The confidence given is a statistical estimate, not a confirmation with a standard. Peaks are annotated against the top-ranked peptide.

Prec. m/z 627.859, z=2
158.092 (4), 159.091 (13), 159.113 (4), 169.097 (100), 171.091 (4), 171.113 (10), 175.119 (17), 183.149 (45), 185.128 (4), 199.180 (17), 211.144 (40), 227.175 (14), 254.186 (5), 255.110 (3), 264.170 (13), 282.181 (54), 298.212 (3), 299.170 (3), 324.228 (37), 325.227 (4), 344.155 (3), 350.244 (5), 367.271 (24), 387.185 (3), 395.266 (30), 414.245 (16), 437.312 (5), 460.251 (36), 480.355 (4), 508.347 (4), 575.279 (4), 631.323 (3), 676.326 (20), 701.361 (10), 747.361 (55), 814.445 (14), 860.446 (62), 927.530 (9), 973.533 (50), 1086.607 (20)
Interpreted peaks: 175.119 = y1 +R, 460.251 = y4 +VAS[+27.9949], 575.279 = y5 +D, 676.326 = y6 +T, 747.361 = y7 +A, 860.446 = y8 +I, 973.533 = y9 +L, 1086.607 = y10 +I, 169.097 = b2 +AP, 282.181 = b3 +I, 395.266 = b4 +L, 508.347 = b5 +I, 158.092 = y1-NH3, 344.155 = y3-NH3, 264.170 = b3-H2O, 254.186 = a3, 367.271 = a4, 480.355 = a5, 171.113 = int. VA, 183.149 = int. PI-CO, 185.128 = int. IA, 199.180 = int. IL-CO, 211.144 = int. PI, 227.175 = int. IL, 298.212 = int. LIA, 324.228 = int. PIL, 387.185 = int. ATDV, 437.312 = int. PILI
Assignment: APILIATDVAS[+27.9949]R
Match probability: 85%
Formula: C55H95N15O18; Neutral mass: 1253.703 Da; Stretches of unproven order: A1-P2, V9-S11

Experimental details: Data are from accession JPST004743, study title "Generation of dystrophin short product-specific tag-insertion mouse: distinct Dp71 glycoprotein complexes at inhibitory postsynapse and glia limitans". Source organism: Mus musculus. The study built a mouse with a hemagglutinin (HA) tag inserted specifically into the short dystrophin product Dp71, to follow native Dp71 expression in the brain. Anti-HA pull-downs were used to find Dp71 binding partners in synaptic and glial complexes. The one run deposited comes from the tag-insertion (transgenic) mouse. Digestion: trypsin. Instrument: Q Exactive (fragmentation by HCD).